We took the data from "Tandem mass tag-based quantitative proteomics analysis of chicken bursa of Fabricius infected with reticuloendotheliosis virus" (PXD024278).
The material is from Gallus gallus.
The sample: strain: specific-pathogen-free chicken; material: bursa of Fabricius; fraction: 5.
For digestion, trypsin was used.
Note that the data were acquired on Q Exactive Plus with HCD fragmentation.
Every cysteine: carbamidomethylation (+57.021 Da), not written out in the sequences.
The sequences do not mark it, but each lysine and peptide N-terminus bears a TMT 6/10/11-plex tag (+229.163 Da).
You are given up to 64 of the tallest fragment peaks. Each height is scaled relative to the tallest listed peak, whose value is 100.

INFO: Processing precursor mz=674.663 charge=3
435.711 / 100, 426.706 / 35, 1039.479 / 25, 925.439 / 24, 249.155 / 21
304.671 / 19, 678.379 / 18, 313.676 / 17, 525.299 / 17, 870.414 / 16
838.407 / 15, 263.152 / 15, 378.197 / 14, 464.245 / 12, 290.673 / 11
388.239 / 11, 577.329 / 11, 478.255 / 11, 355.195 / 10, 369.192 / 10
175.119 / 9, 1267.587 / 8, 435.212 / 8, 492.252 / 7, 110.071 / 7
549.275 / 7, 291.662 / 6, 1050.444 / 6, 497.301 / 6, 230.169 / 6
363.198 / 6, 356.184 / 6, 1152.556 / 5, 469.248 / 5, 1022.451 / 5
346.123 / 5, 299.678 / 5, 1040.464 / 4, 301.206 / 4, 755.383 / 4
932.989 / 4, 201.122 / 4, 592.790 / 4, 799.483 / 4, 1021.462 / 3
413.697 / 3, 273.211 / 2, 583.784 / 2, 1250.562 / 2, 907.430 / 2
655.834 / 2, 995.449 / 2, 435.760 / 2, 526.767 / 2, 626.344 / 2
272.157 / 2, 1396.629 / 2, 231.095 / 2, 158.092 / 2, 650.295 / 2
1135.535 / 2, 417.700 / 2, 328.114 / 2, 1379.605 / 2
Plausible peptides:
#1 ASHTEDINSCTLTSTR 0.99
Share of listed intensity explained: 79%
Bonds covered: 14 of 15
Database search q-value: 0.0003
Residues whose order the peaks leave open: S14-T15
Annotated peaks:
175.119	y1
363.198	y3
464.245	y4
577.329	y5
678.379	y6
838.407	y7
925.439	y8
1039.479	y9
1152.556	y10
1267.587	y11
1396.629	y12
301.206	b1
388.239	b2
525.299	b3
263.152	b3^2
626.344	b4
313.676	b4^2
755.383	b5
378.197	b5^2
870.414	b6
435.711	b6^2
492.252	b7^2
549.275	b8^2
592.790	b9^2
158.092	y1-NH3
907.430	y8-H2O
1021.462	y9-H2O
1022.451	y9-NH3
1135.535	y10-NH3
1250.562	y11-NH3
1379.605	y12-NH3
304.671	b4-H2O^2
369.192	b5-H2O^2
426.706	b6-H2O^2
583.784	b9-H2O^2
273.211	a1
497.301	a3
231.095	internal TE
328.114	internal TED-H2O
346.123	internal TED
110.071	imm(H)
230.169	whole tag